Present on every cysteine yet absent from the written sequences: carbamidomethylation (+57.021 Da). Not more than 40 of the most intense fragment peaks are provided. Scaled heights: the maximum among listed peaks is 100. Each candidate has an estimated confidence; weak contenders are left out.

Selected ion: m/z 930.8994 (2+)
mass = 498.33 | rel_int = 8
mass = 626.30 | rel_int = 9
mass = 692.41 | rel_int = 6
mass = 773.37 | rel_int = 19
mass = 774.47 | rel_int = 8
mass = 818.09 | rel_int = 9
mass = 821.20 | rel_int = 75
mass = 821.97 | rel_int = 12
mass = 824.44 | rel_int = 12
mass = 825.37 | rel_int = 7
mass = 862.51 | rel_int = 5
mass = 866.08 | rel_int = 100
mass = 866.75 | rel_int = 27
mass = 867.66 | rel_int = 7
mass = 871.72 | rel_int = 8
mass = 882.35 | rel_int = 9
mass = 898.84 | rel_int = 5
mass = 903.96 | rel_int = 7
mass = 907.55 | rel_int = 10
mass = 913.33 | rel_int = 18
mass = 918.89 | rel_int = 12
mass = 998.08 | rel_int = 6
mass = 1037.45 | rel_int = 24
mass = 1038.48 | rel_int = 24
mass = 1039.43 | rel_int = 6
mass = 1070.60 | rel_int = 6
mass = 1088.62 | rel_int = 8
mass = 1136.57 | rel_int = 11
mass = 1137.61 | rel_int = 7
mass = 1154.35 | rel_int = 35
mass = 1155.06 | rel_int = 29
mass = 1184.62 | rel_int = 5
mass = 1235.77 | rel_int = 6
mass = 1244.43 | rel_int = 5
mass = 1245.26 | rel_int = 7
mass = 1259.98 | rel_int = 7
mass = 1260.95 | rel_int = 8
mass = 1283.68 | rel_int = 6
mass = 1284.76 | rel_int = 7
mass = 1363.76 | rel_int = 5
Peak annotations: 498.33 [y3], 626.30 [y4], 773.37 [y5], 1037.45 [y7], 1136.57 [y8], 1283.68 [y9], 821.20 [y12++], 824.44 [b7], 1088.62 [b9], 1235.77 [b10], 1363.76 [b11], 907.55 [b8-H2O], 1070.60 [b9-H2O], 774.47 [y5 isotope], 825.37 [b7 isotope], 1137.61 [y8 isotope]
Best match: GYPMEFVTYFQYCR (prob. 99%)
Mods: only the fixed ones
Calculated monoisotopic mass: 1859.8011 Da
Explained intensity: 38%
Precursor neutral mass: 1859.784 Da
Order not shown by the fragments: G1-Y2, P3-E5, T8-Y9, Y12-R14

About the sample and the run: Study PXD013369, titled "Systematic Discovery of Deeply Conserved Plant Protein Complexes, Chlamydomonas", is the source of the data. Organism of origin: Chlamydomonas reinhardtii. Recorded for this sample: run type: fraction series; strain: UTEX 2337 (cell wall-less); material: whole cells; extract: nuclear extract (CelLytic PN kit); method: size exclusion fractionation (BioSep-SEC-s4000), Orbitrap Fusion; fraction: 34. For digestion, trypsin was used. The fragment scans are low resolution (about ±0.5 m/z).